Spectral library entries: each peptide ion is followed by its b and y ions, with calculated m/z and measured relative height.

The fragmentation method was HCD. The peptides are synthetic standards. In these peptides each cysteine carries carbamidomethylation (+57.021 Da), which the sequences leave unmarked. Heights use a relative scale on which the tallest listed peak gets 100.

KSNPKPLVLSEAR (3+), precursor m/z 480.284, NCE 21
[
m_z:175.12 rel:4 ion:y1
m_z:216.13 rel:4 ion:b2
m_z:246.16 rel:26 ion:y2
m_z:278.17 rel:11 ion:b5 2+
m_z:288.16 rel:13 ion:y5 2+
m_z:326.69 rel:7 ion:b6 2+
m_z:330.18 rel:11 ion:b3
m_z:337.70 rel:3 ion:y6 2+
m_z:375.20 rel:8 ion:y3
m_z:383.23 rel:21 ion:b7 2+
m_z:427.23 rel:5 ion:b4
m_z:432.77 rel:50 ion:b8 2+
m_z:442.76 rel:39 ion:y8 2+
m_z:462.23 rel:65 ion:y4
m_z:489.31 rel:36 ion:b9 2+
m_z:532.83 rel:5 ion:b10 2+
m_z:555.32 rel:32 ion:b5
m_z:575.31 rel:77 ion:y5
m_z:597.35 rel:18 ion:b11 2+
m_z:612.36 rel:15 ion:y11 2+
m_z:652.38 rel:2 ion:b6
m_z:655.88 rel:100 ion:y12 2+
m_z:674.38 rel:26 ion:y6
m_z:765.46 rel:4 ion:b7
m_z:787.47 rel:5 ion:y7
m_z:864.53 rel:7 ion:b8
m_z:884.52 rel:21 ion:y8
]

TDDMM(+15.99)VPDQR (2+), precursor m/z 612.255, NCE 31
[
m_z:175.12 rel:8 ion:y1
m_z:217.08 rel:17 ion:b2
m_z:303.18 rel:85 ion:y2
m_z:332.11 rel:45 ion:b3
m_z:418.20 rel:4 ion:y3
m_z:446.70 rel:1 ion:y7 2+
m_z:463.15 rel:7 ion:b4
m_z:515.26 rel:100 ion:y4
m_z:610.18 rel:11 ion:b5
m_z:614.33 rel:39 ion:y5
m_z:709.25 rel:4 ion:b6
m_z:761.36 rel:25 ion:y6
m_z:892.40 rel:9 ion:y7
m_z:1007.43 rel:13 ion:y8
m_z:1122.46 rel:2 ion:y9
]

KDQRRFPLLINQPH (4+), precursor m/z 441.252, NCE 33
[
m_z:156.08 rel:83 ion:y1
m_z:244.13 rel:4 ion:b2
m_z:248.12 rel:1 ion:y4 2+
m_z:253.13 rel:100 ion:y2
m_z:277.82 rel:1 ion:b6 3+
m_z:304.66 rel:1 ion:y5 2+
m_z:310.18 rel:3 ion:b7 3+
m_z:342.70 rel:2 ion:b5 2+
m_z:347.87 rel:8 ion:b8 3+
m_z:381.19 rel:4 ion:y3
m_z:385.56 rel:3 ion:b9 3+
m_z:416.23 rel:3 ion:b6 2+
m_z:464.27 rel:1 ion:y11 3+
m_z:464.76 rel:5 ion:b7 2+
m_z:495.23 rel:22 ion:y4
m_z:506.96 rel:5 ion:y12 3+
m_z:521.30 rel:66 ion:b8 2+
m_z:577.84 rel:60 ion:b9 2+
m_z:608.32 rel:6 ion:y5
m_z:634.39 rel:6 ion:b10 2+
m_z:691.41 rel:5 ion:b11 2+
]

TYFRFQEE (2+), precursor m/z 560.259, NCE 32
[
m_z:148.06 rel:14 ion:y1
m_z:265.12 rel:14 ion:b2
m_z:568.29 rel:8 ion:b4
m_z:708.33 rel:24 ion:y5
m_z:715.36 rel:4 ion:b5
m_z:843.41 rel:17 ion:b6
m_z:855.40 rel:100 ion:y6
m_z:972.46 rel:7 ion:b7
m_z:1018.46 rel:12 ion:y7
]

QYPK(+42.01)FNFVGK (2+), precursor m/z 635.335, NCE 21
[
m_z:204.13 rel:6 ion:y2
m_z:292.13 rel:13 ion:b2
m_z:303.20 rel:1 ion:y3
m_z:489.77 rel:100 ion:y8 2+
m_z:564.31 rel:4 ion:y5
m_z:571.31 rel:2 ion:y9 2+
m_z:711.38 rel:6 ion:y6
m_z:881.49 rel:2 ion:y7
m_z:978.54 rel:30 ion:y8
]

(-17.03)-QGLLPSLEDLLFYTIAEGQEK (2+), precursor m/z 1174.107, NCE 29
[
m_z:147.11 rel:11 ion:y1
m_z:276.16 rel:6 ion:y2
m_z:395.23 rel:44 ion:b4
m_z:461.24 rel:60 ion:y4
m_z:492.28 rel:11 ion:b5
m_z:579.31 rel:10 ion:b6
m_z:590.28 rel:25 ion:y5
m_z:661.32 rel:57 ion:y6
m_z:692.40 rel:8 ion:b7
m_z:774.40 rel:19 ion:y7
m_z:821.44 rel:11 ion:b8
m_z:875.45 rel:48 ion:y8
m_z:936.47 rel:21 ion:b9
m_z:977.00 rel:75 ion:y17 2+
m_z:1033.54 rel:8 ion:y18 2+
m_z:1038.51 rel:86 ion:y9
m_z:1049.55 rel:22 ion:b10
m_z:1162.64 rel:12 ion:b11
m_z:1185.58 rel:100 ion:y10
m_z:1298.66 rel:53 ion:y11
m_z:1411.75 rel:18 ion:y12
m_z:1526.77 rel:18 ion:y13
m_z:1655.82 rel:27 ion:y14
m_z:1952.99 rel:19 ion:y17
]

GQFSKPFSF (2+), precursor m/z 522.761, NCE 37
[
m_z:166.09 rel:56 ion:y1
m_z:186.09 rel:100 ion:b2
m_z:253.12 rel:36 ion:y2
m_z:323.17 rel:2 ion:b6 2+
m_z:333.16 rel:12 ion:b3
m_z:400.19 rel:11 ion:y3
m_z:420.19 rel:2 ion:b4
m_z:497.24 rel:83 ion:y4
m_z:548.28 rel:1 ion:b5
m_z:625.33 rel:14 ion:y5
m_z:712.37 rel:15 ion:y6
m_z:859.43 rel:11 ion:y7
]

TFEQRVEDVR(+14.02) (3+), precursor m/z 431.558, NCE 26
[
m_z:189.13 rel:2 ion:y1
m_z:249.12 rel:9 ion:b2
m_z:288.20 rel:48 ion:y2
m_z:394.22 rel:3 ion:y6 2+
m_z:403.23 rel:2 ion:y3
m_z:458.25 rel:24 ion:y7 2+
m_z:522.78 rel:100 ion:y8 2+
m_z:532.27 rel:2 ion:y4
m_z:596.31 rel:41 ion:y9 2+
m_z:631.34 rel:1 ion:y5
]